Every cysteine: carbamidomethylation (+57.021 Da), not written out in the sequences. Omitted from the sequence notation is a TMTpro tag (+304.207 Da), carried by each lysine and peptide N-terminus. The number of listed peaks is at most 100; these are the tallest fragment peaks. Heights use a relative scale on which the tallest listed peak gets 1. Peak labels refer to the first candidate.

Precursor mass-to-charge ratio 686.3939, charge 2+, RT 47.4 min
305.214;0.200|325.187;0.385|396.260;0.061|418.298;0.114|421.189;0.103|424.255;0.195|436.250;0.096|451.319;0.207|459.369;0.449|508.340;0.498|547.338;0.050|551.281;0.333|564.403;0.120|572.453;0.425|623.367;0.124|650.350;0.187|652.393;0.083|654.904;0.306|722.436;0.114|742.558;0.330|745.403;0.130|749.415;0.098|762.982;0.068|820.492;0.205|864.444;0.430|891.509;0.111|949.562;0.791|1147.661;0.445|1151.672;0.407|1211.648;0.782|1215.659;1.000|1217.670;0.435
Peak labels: 451.319 is y1 +K; 508.340 is y2 +G; 623.367 is y3 +D; 722.436 is y4 +V; 436.250 is b1 +M; 551.281 is b2 +D; 650.350 is b3 +V; 749.415 is b4 +V; 864.444 is b5 +D; 305.214 is cleaved tag
Possible peptides:
1. MDVVDGK (99%)
Mods: only the fixed ones
Monoisotopic mass: 1370.7725 Da
Precursor mass error: +0.6 ppm
Cleavages seen: 6 of 6
Protein match: Pannexin-1 (PANX1, Q96RD7)
Taxon: Homo sapiens

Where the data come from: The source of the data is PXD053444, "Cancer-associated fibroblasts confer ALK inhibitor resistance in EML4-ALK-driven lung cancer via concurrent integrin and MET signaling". Sampled organism(s): Homo sapiens. Experimental condition: run type: fraction series; extract: whole proteome (no phospho-enrichment); tmt channels: vehicle (DMSO) or ALK inhibitor (AL1), monoculture or coculture with fibroblasts, 4 replicates each; fraction: 13. Digestion protease: trypsin. The mass spectrometer used for acquisition was Q Exactive.